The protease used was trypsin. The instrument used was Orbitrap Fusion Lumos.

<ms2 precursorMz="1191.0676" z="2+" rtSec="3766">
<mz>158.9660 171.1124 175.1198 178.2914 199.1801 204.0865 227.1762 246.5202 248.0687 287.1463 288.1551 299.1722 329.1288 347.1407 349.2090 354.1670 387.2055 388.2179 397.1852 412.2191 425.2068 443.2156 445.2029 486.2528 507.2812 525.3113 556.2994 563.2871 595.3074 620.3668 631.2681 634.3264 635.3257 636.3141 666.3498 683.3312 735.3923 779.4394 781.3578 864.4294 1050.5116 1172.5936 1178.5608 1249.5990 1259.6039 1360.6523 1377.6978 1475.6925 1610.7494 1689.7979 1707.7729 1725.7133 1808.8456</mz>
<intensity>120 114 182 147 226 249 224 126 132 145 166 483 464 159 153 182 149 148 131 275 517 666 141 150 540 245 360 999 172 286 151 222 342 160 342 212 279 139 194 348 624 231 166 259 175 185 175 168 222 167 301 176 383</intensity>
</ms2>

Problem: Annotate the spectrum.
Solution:
349.2090,y3
507.2812,y5
620.3668,y6
735.3923,y7
864.4294,y8
1050.5116,y9
1178.5608,y10
1249.5990,y11
1707.7729,y16
1808.8456,y17
227.1762,b2
387.2055,b3
388.2179,y4-18
1360.6523,y12-17
1475.6925,y13-17
1689.7979,y16-18
199.1801,a2
288.1551,SVT internal
329.1288,C[+57.0215]SV-18 internal
347.1407,C[+57.0215]SV internal

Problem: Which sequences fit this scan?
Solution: LLC[+57.0215]SVTGGTDQAQWEDITGTTK
Estimated confidence: 99%
Next best: none

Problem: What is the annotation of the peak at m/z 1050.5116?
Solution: m/z: 1050.5116 | Ion: y9 | Description: the last 9 residues (WEDITGTTK), charge 1+

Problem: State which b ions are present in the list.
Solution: b2 and b3.

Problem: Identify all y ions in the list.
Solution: y3, y5, y6, y7, y8, y9, y10, y11, y16 and y17.

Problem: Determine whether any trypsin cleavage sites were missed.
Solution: None.